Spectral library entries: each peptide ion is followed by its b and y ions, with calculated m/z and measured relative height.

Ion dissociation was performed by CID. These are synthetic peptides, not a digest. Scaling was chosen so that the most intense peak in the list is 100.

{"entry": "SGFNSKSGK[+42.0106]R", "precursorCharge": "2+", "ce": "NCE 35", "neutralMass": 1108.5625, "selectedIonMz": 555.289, "mz_values": [175.119,292.129,309.190,311.153,345.224,352.706,383.180,402.246,406.172,409.728,468.233,483.262,489.278,493.204,511.773,617.373,621.299,704.405,708.331,765.353,818.448,935.458,965.516], "intensity_values": [6,9,2,1,3,4,1,29,10,33,2,48,100,13,13,35,6,49,10,2,24,10,2], "assignment": ["y1+","b3+","y5++","b6++","y2+","y6++","b8++","y3+","b4+","y7++","b9++","y8++","y4+","b5+","y9++","y5+","b6+","y6+","b7+","b8+","y7+","b9+","y8+"]}

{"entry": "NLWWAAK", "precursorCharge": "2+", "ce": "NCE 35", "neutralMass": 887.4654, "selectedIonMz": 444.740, "mz_values": [147.113,218.150,228.134,289.187,331.176,387.719,414.214,475.266,661.346,671.330,742.367,774.430], "intensity_values": [1,2,26,2,1,4,7,13,100,2,2,1], "assignment": ["y1+","y2+","b2+","y3+","y5++","y6++","b3+","y4+","y5+","b5+","b6+","y6+"]}

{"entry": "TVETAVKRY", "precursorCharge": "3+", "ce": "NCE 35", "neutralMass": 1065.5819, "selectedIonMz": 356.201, "mz_values": [182.081,201.123,338.182,369.219,433.740,483.274], "intensity_values": [3,10,4,3,100,16], "assignment": ["y1+","b2+","y2+","y6++","y7++","y8++"]}

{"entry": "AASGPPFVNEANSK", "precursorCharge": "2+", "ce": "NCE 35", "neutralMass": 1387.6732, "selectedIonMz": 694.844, "mz_values": [234.145,287.135,348.188,384.188,419.225,548.267,551.780,580.291,623.807,628.309,659.325,662.310,727.377,761.379,841.420,908.447,970.463,1005.500,1041.500,1102.553,1155.543,1159.574,1242.575,1246.606], "intensity_values": [2,1,4,2,5,5,100,23,72,4,5,20,7,10,2,3,3,16,3,20,3,6,1,2], "assignment": ["y2+","b4+","y3+","b5+","y4+","y5+","y10++","y11++","y12++","b7+","y13++","y6+","b8+","y7+","b9+","y8+","b10+","y9+","b11+","y10+","b12+","y11+","b13+","y12+"]}

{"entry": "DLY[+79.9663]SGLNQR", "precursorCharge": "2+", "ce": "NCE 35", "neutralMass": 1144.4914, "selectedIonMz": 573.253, "mz_values": [175.119,229.118,303.178,417.220,459.197,472.148,515.740,530.305,559.180,587.326,616.201,674.358,729.286,843.328,917.388,971.387], "intensity_values": [12,14,11,36,25,65,30,12,17,31,4,100,26,8,87,18], "assignment": ["y1+","b2+","y2+","y3+","y7++","b3+","y8++","y4+","b4+","y5+","b5+","y6+","b6+","b7+","y7+","b8+"]}

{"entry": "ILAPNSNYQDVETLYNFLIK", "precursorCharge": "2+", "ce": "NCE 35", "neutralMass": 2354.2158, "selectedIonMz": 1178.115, "mz_values": [373.281,520.349,634.392,797.456,873.446,910.540,1001.505,1011.587,1029.513,1065.031,1116.532,1121.573,1140.630,1215.600,1239.698,1344.643,1354.725,1445.691,1482.784,1558.775,1645.847,1721.838,1759.890,1846.922,1982.949], "intensity_values": [1,4,10,23,4,10,4,18,96,100,5,2,24,6,13,5,14,2,15,7,11,4,6,4,2], "assignment": ["y3+","y4+","y5+","y6+","b8+","y7+","b9+","y8+","y17++","y18++","b10+","y19++","y9+","b11+","y10+","b12+","y11+","b13+","y12+","b14+","y13+","b15+","y14+","y15+","b17+"]}

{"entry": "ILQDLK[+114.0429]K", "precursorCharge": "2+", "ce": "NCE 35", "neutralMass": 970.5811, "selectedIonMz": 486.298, "mz_values": [147.113,227.175,309.184,355.234,373.214,389.251,413.245,429.756,470.261,502.335,583.345,617.362,745.420,825.483,858.504], "intensity_values": [23,15,1,5,63,4,4,100,16,22,6,28,18,64,8], "assignment": ["y1+","b2+","y4++","b3+","y5++","y2+","b6++","y6++","b4+","y3+","b5+","y4+","y5+","b6+","y6+"]}

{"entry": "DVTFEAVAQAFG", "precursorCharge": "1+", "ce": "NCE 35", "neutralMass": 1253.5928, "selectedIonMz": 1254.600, "mz_values": [592.309,663.346,762.367,833.404,961.463,1032.500,1179.568], "intensity_values": [1,4,15,17,14,98,100], "assignment": ["y6+","y7+","b7+","b8+","b9+","b10+","b11+"]}